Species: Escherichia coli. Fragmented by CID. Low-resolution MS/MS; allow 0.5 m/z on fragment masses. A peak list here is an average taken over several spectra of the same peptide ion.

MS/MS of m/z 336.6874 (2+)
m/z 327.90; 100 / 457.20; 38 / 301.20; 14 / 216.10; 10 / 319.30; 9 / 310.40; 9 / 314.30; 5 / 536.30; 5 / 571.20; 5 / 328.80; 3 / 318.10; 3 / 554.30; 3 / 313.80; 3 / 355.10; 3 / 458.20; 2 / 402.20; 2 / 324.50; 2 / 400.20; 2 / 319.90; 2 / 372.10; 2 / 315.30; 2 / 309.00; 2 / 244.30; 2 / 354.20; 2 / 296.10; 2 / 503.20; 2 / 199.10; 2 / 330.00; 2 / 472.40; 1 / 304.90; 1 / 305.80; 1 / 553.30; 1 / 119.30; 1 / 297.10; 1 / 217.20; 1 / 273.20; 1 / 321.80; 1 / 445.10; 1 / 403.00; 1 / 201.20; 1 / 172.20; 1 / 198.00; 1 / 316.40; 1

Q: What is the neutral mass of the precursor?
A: 671.360 Da = 2 × (m/z − 1.00728).

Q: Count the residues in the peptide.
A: 7 residues long.

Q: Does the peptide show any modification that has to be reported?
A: Modifications to report: none.

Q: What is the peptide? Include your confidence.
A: TNGVGPK
Match confidence: confident, 99%

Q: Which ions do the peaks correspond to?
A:
y3+ 301.20
y5+ 457.20
y6+ 571.20
b2+ 216.10
y6-NH3+ 554.30
b4-NH3+ 355.10
precursor-H2O++ 327.90
y5+ isotope 458.20

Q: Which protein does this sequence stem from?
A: Holliday junction branch migration complex subunit RuvA (ruvA, P0A809), residues 78 to 84.

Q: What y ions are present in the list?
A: y3, y5 and y6.

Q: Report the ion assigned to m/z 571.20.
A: At m/z 571.20: y6+, corresponding to the last 6 residues (NGVGPK), charge 1+.